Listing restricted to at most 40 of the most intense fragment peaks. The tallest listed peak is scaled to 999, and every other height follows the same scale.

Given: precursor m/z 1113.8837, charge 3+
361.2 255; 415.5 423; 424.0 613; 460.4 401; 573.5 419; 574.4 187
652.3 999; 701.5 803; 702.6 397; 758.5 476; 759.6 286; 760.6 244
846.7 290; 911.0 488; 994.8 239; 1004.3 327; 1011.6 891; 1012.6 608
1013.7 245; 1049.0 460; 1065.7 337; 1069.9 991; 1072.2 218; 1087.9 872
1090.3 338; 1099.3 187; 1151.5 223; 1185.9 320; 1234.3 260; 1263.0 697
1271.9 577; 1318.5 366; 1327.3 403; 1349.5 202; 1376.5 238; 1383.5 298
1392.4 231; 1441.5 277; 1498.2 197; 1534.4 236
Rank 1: (tmt)-MVIQGPSS(ph)PQGEAMVTDVLEDQK(tmt)EGR
Estimated confidence: low, 60%
Lower-ranked matches: (tmt)-MVIQGPS(ph)SPQGEAMVTDVLEDQK(tmt)EGR (very low, 25%); (tmt)-MVIQGPSSPQGEAMVT(ph)DVLEDQK(tmt)EGR (very low, 5%)
Localization is not certain.
Taxon: Homo sapiens
Labelled peaks, taking the likeliest candidate:
361.2 255 [y3]; 415.5 423 [n/a]; 424.0 613 [y5++]; 460.4 401 [b2]; 573.5 419 [b3]; 574.4 187 [b3 isotope]
652.3 999 [n/a]; 701.5 803 [b4]; 702.6 397 [b4 isotope]; 758.5 476 [b5]; 759.6 286 [b5 isotope]; 760.6 244 [n/a]
846.7 290 [y5]; 911.0 488 [n/a]; 994.8 239 [y16-H2O++]; 1004.3 327 [n/a]; 1011.6 891 [b8-H3PO4]; 1012.6 608 [b8-H3PO4 isotope]
1013.7 245 [n/a]; 1049.0 460 [n/a]; 1065.7 337 [n/a]; 1069.9 991 [n/a]; 1072.2 218 [n/a]; 1087.9 872 [n/a]
1090.3 338 [n/a]; 1099.3 187 [n/a]; 1151.5 223 [n/a]; 1185.9 320 [n/a]; 1234.3 260 [y20-H2O++]; 1263.0 697 [b22-H3PO4++]
1271.9 577 [n/a]; 1318.5 366 [n/a]; 1327.3 403 [n/a]; 1349.5 202 [n/a]; 1376.5 238 [n/a]; 1383.5 298 [n/a]
1392.4 231 [n/a]; 1441.5 277 [b23-H3PO4++ or y25-H3PO4++]; 1498.2 197 [n/a]; 1534.4 236 [b25-H3PO4++]

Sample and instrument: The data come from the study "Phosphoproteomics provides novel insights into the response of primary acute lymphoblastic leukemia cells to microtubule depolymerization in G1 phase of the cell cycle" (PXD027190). Biological source: Homo sapiens. Conditions of this sample: strain: ALL-5 primary acute lymphoblastic leukemia cells; material: cells (G1 phase, elutriated); health: acute lymphoblastic leukemia; medium: Iscove's Modified Dulbecco's Medium with supplements; extract: phosphopeptide enriched (TiO2 and Fe-NTA). The protease used was trypsin. Data acquired on Orbitrap Fusion Lumos. Low-resolution MS/MS; allow 0.5 m/z on fragment masses.